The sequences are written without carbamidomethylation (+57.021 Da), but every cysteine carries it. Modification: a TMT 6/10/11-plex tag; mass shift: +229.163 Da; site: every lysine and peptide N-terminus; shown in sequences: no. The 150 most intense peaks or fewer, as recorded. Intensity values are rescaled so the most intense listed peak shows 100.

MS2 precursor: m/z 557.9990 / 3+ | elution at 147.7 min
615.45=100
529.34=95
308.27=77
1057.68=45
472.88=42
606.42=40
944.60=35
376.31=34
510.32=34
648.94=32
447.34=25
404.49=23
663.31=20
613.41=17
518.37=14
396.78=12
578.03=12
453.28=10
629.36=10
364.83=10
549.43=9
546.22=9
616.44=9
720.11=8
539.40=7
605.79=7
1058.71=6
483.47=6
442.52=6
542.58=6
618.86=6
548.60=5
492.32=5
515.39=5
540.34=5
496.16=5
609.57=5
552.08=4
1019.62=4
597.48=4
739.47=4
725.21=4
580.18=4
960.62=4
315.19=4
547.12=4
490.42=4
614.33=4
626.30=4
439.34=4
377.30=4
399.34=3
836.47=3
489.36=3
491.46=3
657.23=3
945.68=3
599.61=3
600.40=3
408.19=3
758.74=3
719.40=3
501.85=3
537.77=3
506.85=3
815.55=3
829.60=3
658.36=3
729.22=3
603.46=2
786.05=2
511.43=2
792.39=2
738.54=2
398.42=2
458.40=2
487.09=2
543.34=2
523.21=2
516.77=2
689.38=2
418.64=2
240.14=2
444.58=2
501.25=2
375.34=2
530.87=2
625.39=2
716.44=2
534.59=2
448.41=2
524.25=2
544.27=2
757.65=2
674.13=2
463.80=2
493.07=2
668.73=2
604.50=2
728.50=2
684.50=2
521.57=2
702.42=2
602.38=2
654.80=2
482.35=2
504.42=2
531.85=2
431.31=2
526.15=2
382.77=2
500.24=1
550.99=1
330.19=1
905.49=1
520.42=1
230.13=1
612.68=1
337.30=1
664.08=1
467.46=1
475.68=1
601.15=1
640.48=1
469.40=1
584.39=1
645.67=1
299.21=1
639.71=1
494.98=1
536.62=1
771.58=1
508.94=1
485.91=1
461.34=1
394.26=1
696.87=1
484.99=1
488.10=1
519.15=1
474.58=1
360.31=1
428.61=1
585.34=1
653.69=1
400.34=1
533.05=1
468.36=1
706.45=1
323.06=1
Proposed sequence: QWASLELPAAK, 0.99
Modifications: only the fixed ones
Formula: C72[13C]8H128N16[15N]2O20
Monoisotopic mass: 1670.9761 Da
Stretches of unproven order: Q1-A3, S4-L5
Assignments: y1 at 376.31, y2 at 447.34, y3 at 518.37, y4 at 615.45, y5^2 at 364.83, y8 at 1057.68, b5 at 815.55, b6 at 944.60, b6^2 at 472.88, b8^2 at 578.03, b9^2 at 613.41, b10^2 at 648.94, y4^2 or b3^2 at 308.27, y8^2 or b7^2 at 529.34, y1+i at 377.30, y2+i at 448.41, y4+i at 616.44, b6+i at 945.68, y8+i at 1058.71

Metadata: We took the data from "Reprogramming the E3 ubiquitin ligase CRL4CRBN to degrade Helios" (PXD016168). Sample: Homo sapiens. Experimental condition: run type: fraction series; strain: Jurkat; material: cells; health: T-cell acute lymphoblastic leukemia cell line; time: 4 hours; tmt channels: vehicle (DMSO) x3, ALV1 1 µM, ALV2 1 µM; fraction: 16. Protein cleavage by trypsin. MS instrument: Orbitrap Fusion Lumos | fragmentation: CID. Expect fragment mass errors of up to 0.5 m/z.